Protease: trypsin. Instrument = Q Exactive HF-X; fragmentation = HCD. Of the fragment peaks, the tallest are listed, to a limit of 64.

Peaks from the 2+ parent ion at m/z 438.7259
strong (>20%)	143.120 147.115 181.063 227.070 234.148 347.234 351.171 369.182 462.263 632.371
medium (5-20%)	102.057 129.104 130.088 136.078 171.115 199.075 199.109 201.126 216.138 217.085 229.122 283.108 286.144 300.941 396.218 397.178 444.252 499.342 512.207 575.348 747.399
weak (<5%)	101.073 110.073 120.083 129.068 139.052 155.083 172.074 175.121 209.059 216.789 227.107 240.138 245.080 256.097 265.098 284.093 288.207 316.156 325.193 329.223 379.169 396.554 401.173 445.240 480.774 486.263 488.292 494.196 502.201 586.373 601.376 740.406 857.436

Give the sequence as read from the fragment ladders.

The precursor appears at m/z 438.7259 with charge 2+; its neutral mass is 875.437 Da.

The y series goes from the C-terminus, and its starting value is water plus a proton (19.018):
y1 147.115: +128.097 = K
y2 234.148: +87.033 = S
y3 347.234: +113.086 = L/I
y4 462.263: +115.029 = D
y5 575.348: +113.085 = L/I
y6 632.371: +57.023 = G
y7 747.399: +115.028 = possibly D
Gap between the last y ion and the whole peptide (MH+): 129.05 = E

The steps fix E[115.028]GLDLSK, where a mass stands for residues that they leave open. Any L could be I.

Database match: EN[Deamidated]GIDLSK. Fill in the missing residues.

115.028 Da is N[Deamidated], whose residues add up to 115.027.
Calculated mass 875.424 Da; observed 875.437 Da.

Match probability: 0.99
Ions assigned: 102.057 = a1; 129.104 = y1-18; 130.088 = y1-17; 143.120 = internal-GI-28; 147.115 = y1; 171.115 = internal-GI; 201.126 = internal-LS; 216.138 = y2-18; 217.085 = a2; 227.070 = b2-18; 229.122 = internal-ID; 234.148 = y2; 245.080 = b2; 284.093 = b3-18; 286.144 = internal-N[Deamidated]GI; 316.156 = internal-DLS; 329.223 = y3-18; 347.234 = y3; 397.178 = b4-18; 401.173 = internal-N[Deamidated]GID; 444.252 = y4-18; 445.240 = y4-17; 462.263 = y4; 512.207 = b5-18; 575.348 = y5; 632.371 = y6; 747.399 = y7